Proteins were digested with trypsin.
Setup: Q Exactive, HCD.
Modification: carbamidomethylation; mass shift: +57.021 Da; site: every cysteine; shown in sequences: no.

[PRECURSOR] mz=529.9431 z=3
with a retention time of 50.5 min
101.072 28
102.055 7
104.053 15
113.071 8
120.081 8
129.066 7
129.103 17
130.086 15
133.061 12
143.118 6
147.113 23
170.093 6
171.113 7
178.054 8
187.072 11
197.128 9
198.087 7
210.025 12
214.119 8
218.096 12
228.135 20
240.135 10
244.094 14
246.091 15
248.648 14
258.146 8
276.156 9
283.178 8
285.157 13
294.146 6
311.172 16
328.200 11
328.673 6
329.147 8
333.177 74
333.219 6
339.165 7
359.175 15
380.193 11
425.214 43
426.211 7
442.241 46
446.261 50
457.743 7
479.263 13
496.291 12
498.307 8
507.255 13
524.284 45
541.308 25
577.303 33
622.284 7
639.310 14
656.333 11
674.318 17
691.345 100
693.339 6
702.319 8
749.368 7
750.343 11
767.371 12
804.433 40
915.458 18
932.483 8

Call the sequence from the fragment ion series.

The precursor at m/z 529.9431, charge 3+, has a neutral mass of 1586.807 Da.

y ions, from the C-terminus, starting at water plus a proton (19.018):
y1 147.113: +128.095 = K
y2 276.156: +129.043 = E
y3 333.177: +57.021 = G
y4 446.261: +113.084 = L/I
y5 577.303: +131.042 = M
y6 691.345: +114.042 = N
y7 804.433: +113.088 = L/I
y8 932.483: +128.050 = Q
Intact peptide (MH+) less the final y ion: 655.33 = a stretch that the mass alone does not identify

b series, reading in from the N-terminus, initial value a proton (1.007):
b 328.200: +327.193 = a stretch that the mass alone does not identify
b 442.241: +114.041 = N
b 541.308: +99.067 = V
b 656.333: +115.025 = D

Together the steps give [327.193 Da]NVDQLNMLGEK, with each open stretch written as its mass. Each L may be isoleucine.

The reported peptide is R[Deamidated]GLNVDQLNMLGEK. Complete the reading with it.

327.193 = R[Deamidated]GL (calculated 327.191)
Peptide mass: 1586.809 Da (calculated).

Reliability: highly likely, 90%
Identified fragments:
147.113,y1
276.156,y2
333.177,y3
446.261,y4
577.303,y5
691.345,y6
804.433,y7
932.483,y8
328.200,b3
442.241,b4
541.308,b5
656.333,b6
328.673,b6²⁺
129.103,y1-H2O
130.086,y1-NH3
258.146,y2-H2O
674.318,y6-NH3
915.458,y8-NH3
457.743,y8-H2O²⁺
198.087,b2-NH3
311.172,b3-NH3
425.214,b4-NH3
524.284,b5-NH3
639.310,b6-NH3
767.371,b7-NH3
143.118,GL-CO internal
171.113,GL internal
187.072,GE internal
214.119,NV internal
218.096,NM-CO internal
228.135,LN internal
244.094,DQ internal
246.091,NM internal
285.157,GLN internal
329.147,NVD internal
359.175,LNM internal
101.072,immonium Q
102.055,immonium E
104.053,immonium M